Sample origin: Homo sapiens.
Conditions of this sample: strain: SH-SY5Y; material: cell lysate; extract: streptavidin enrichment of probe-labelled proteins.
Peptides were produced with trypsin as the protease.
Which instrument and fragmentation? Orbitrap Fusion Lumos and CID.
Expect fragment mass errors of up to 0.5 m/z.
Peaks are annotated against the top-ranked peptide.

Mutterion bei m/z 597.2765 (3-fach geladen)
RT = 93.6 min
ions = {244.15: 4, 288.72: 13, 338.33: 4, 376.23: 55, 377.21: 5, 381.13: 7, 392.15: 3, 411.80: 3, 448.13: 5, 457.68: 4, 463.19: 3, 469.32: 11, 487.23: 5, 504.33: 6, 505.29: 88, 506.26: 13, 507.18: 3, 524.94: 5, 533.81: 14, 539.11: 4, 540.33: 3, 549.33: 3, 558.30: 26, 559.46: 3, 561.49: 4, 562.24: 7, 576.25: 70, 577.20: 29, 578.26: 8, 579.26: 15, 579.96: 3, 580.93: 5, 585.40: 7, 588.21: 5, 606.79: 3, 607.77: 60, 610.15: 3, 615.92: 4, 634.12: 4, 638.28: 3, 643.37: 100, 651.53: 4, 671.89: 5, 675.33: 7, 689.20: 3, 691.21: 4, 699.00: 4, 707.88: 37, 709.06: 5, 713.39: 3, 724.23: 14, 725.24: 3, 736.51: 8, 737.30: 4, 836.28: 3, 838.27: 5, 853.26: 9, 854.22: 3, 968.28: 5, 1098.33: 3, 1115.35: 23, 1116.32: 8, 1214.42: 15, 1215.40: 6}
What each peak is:
376.23	y1+
505.29	y2+
576.25	y3+
288.72	y3++
675.33	y4+
469.32	y6++
533.81	y7++
671.89	y9++
448.13	b4+
724.23	b6+
853.26	b7+
968.28	b8+
1115.35	b9+
1214.42	b10+
643.37	b11++
707.88	b12++
487.23	y2-H2O+
836.28	b7-NH3+
1098.33	b9-NH3+
558.30	b9++ or y3-H2O+
607.77	b10++ or y8++
377.21	y1+ M+1
506.26	y2+ M+1
725.24	b6+ M+1
854.22	b7+ M+1
1116.32	b9+ M+1
1215.40	b10+ M+1
Best candidate: FNADEFEDM[Oxidation]VAEK[TMT6plex] [0.99]
Formula: C75[13C]4H117N16[15N]O28S
Calculated mass: 1788.8079 Da
Intensity explained: 76%
From protein: Large ribosomal subunit protein uL16 (RPL10, P27635)
Protein's organism: Homo sapiens